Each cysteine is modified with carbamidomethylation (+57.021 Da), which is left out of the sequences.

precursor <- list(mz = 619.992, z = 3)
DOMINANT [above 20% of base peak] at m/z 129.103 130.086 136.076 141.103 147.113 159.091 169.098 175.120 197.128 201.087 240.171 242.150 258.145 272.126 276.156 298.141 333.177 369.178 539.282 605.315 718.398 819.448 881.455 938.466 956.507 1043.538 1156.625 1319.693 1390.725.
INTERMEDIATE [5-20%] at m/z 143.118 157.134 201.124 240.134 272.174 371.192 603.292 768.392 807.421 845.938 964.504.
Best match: PAEAVAYISHTISEIEK - possible; or PAEAVAYISHTISELEK - possible
Observed mass: 1856.954 Da
Explained peaks (best match): 129.103 [y1-H2O], 130.086 [y1-NH3], 136.076 [imm. Y], 141.103 [a2], 147.113 [y1], 169.098 [b2], 201.087 [int. AE], 201.124 [int. IS], 242.150 [int. AVA], 258.145 [y2-H2O], 272.126 [int. AEA], 276.156 [y2], 298.141 [b3], 369.178 [b4], 371.192 [int. AEAV], 539.282 [b6], 605.315 [y5], 718.398 [y6], 819.448 [y7], 956.507 [y8], 1043.538 [y9], 1156.625 [y10], 1319.693 [y11], 1390.725 [y12]

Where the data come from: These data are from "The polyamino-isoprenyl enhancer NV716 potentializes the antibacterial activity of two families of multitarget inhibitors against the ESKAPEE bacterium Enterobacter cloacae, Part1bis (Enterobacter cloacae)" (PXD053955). The sample originates from Enterobacter cloacae. The sample: strain: ATCC 23355; material: cell lysate; extract: streptavidin enrichment of click-labelled proteins. Protease: trypsin. For these measurements the instrument was Q Exactive Plus. Peaks come from MaxQuant's processed lists, in which most multiply charged fragments are given as 1+.